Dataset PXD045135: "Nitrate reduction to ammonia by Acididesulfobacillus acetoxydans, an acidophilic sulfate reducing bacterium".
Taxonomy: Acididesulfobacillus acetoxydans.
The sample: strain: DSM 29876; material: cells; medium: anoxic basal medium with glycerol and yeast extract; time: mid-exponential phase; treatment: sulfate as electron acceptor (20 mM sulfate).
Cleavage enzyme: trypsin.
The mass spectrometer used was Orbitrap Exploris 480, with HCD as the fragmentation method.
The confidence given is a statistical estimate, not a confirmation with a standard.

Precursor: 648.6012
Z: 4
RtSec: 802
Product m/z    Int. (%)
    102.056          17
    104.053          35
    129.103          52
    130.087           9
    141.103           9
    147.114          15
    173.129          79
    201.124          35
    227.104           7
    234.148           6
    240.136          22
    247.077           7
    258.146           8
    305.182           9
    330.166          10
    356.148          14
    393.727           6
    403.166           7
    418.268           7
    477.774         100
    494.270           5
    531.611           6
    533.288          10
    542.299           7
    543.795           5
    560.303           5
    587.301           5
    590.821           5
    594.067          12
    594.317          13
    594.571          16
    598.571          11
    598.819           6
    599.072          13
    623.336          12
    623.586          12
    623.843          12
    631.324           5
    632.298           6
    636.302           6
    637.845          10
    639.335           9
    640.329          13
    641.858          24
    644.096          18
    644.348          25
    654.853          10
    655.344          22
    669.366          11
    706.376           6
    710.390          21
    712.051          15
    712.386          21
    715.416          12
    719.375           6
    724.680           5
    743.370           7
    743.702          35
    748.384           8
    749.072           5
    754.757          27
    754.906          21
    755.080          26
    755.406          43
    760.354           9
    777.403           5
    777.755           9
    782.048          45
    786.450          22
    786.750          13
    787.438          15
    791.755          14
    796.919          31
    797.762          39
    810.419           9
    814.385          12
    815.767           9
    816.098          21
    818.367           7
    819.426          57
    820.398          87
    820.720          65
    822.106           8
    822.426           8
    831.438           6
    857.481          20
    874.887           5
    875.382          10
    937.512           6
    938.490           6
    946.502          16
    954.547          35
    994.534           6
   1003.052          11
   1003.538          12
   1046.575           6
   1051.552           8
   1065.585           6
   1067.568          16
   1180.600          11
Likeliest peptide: TVEKEITERPVPEEPAAERPVSK (0.99)
PTMs: none; Elemental formula: C112H187N31O39; Error: +6.0 ppm; Cleavages seen: 16 of 22; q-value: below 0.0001; Species: Acididesulfobacillus acetoxydans; Neutral mass: 2590.376 Da
Interpreted peaks: 102.056 imm. E | 129.103 y1-18 | 130.087 y1-17 | 147.114 y1 | 173.129 a2 | 201.124 b2 | 227.104 internal PE | 234.148 y2 | 240.136 internal PAA | 258.146 internal EK | 330.166 b3 | 356.148 internal PEE | 393.727 y7(2+) | 477.774 y9(2+) | 533.288 y10-18(2+) | 542.299 y10(2+) | 543.795 b9(2+) | 587.301 b5 | 598.571 y21(4+) | 598.819 y21(4+) M+1 | 599.072 y21(4+) M+2 | 623.336 y22(4+) | 623.586 y22(4+) M+1 | 631.324 y17(3+) | 641.858 b11(2+) | 644.096 precursor-18(4+) | 644.348 precursor-17(4+) | 655.344 y12(2+) | 712.051 y19(3+) | 712.386 y19(3+) M+1 | 715.416 y6 | 754.906 b13(2+) | 786.450 y7 | 786.750 b21(3+) | 797.762 y21(3+) | 810.419 b14-18(2+) | 815.767 b22(3+) | 816.098 b22(3+) M+1 | 819.426 b14(2+) | 831.438 y15(2+) | 857.481 y8 | 937.512 y9-17 | 946.502 y17(2+) | 954.547 y9 | 994.534 y18-17(2+) | 1003.052 y18(2+) | 1065.585 y10-18 | 1067.568 y19(2+)